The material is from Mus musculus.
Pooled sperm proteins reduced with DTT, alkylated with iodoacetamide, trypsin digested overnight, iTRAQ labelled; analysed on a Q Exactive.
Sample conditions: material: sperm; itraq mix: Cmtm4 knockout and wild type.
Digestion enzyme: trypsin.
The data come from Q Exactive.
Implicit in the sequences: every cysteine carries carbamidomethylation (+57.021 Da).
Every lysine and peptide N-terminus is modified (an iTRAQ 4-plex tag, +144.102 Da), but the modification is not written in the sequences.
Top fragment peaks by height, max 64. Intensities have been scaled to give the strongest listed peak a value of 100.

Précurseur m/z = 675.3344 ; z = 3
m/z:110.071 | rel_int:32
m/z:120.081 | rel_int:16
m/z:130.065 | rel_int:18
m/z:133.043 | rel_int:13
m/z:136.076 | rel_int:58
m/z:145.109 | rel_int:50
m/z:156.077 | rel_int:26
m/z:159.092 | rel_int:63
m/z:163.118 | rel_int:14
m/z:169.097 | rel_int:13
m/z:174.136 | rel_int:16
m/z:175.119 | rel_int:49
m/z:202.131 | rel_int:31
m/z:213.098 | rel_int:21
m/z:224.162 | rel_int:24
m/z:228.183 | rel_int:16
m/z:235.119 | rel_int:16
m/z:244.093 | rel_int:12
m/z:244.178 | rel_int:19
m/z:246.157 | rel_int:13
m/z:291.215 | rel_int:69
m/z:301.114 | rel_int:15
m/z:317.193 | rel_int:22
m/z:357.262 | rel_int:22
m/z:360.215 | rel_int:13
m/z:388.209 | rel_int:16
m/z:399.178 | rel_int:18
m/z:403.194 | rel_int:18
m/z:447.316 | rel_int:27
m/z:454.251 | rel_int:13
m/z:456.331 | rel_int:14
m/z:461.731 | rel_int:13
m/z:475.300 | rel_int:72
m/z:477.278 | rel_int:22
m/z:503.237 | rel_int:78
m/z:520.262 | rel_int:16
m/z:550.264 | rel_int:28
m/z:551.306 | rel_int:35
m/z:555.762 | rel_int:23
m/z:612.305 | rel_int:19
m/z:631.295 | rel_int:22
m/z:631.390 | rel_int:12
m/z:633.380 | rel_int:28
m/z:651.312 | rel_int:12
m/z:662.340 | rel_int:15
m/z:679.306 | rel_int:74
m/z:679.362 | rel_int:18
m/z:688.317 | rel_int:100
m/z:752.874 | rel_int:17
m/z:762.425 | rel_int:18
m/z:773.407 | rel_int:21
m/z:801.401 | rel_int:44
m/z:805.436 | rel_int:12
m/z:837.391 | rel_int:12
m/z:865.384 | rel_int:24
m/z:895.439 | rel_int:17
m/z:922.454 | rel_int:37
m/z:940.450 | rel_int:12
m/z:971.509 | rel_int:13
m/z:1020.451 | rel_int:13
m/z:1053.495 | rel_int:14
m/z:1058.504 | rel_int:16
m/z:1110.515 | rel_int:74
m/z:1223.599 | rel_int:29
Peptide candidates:
  GWDQGLLGMCEGEKR, probability 0.99
Modified residues: only the fixed ones; Theoretical neutral mass: 2022.9859 Da; Precursor mass error: -2.2 ppm; Matched intensity: 52%; Species: Mus musculus; Observed mass: 2022.981 Da; Order not shown by the fragments: G12-E13
Identified fragments: 688.317 [b5], 503.237 [b3], 1110.515 [y8], 159.092 [imm(W)], 145.109 [whole tag], 175.119 [y1], 801.401 [b6], 922.454 [y6], 202.131 [b1], 1223.599 [y9], 633.380 [y4], 447.316 [y2], 224.162 [y2^2], 555.762 [y8^2], 631.295 [b4], 317.193 [y4^2], 773.407 [a6], 612.305 [y9^2], 762.425 [y5], 752.874 [y12-NH3^2], 174.136 [a1], 388.209 [b2], 301.114 [DQG internal], 1053.495 [y7], 461.731 [y6^2], 133.043 [imm(C(cam))], 971.509 [b8], 360.215 [a2], 244.093 [DQ internal]